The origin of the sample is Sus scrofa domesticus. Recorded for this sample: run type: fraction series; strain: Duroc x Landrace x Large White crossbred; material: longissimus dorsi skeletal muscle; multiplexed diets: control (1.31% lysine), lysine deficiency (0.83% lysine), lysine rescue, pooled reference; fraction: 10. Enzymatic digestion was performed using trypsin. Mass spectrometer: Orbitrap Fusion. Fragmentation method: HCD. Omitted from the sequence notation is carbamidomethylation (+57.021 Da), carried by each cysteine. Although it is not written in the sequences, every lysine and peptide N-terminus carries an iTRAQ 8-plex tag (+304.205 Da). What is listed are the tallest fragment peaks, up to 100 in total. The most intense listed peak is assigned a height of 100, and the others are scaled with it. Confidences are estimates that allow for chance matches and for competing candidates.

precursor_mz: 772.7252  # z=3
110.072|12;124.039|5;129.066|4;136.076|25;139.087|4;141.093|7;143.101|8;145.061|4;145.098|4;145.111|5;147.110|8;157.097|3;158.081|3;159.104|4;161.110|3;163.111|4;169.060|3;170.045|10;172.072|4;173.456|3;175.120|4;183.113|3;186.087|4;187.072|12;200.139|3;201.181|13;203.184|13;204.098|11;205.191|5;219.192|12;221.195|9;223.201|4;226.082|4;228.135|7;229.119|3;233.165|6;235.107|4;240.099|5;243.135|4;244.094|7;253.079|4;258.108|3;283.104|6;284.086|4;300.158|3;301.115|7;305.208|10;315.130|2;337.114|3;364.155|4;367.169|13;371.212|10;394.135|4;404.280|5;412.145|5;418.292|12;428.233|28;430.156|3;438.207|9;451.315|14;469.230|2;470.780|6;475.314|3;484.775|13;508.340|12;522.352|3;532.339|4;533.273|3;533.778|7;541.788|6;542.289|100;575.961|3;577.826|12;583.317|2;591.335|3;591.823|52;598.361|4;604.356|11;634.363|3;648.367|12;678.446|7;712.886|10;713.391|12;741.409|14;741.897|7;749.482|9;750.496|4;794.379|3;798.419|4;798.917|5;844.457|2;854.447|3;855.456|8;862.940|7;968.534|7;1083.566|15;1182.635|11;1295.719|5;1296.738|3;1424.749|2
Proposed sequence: LGEHNIDVLEGNEQFINA (confidence 99%)
PTMs: only the fixed ones | Chemical formula: C94[13C]7H158N27[15N]O34 | Precursor mass error: -7.0 ppm | Matched intensity: 56% | Backbone bonds with an ion: 13 of 17 | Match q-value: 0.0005 | Precursor neutral mass: 2315.154 Da | Termini: one end was not made by the enzyme
Fragment ions:
204.10,y2
418.29,b1
475.31,b2
604.36,b3
741.41,b4
371.21,b4^2
855.46,b5
428.23,b5^2
968.53,b6
484.78,b6^2
1083.57,b7
542.29,b7^2
1182.64,b8
591.82,b8^2
1295.72,b9
648.37,b9^2
1424.75,b10
712.89,b10^2
798.42,b12^2
862.94,b13^2
186.09,y2-H2O
187.07,y2-NH3
300.16,y3-NH3
533.27,b7-H2O^2
533.78,b7-NH3^2
583.32,b8-NH3^2
172.07,GN internal
200.14,NI-CO internal
226.08,NE-H2O internal
228.14,NI internal
229.12,ID internal
240.10,EQ-H2O internal
243.14,LE internal
244.09,NE internal
258.11,EQ internal
283.10,EGN-H2O internal
301.12,EGN internal
430.16,EGNE internal
110.07,Imm-H
713.39,b10^2 M+1
798.92,b12^2 M+1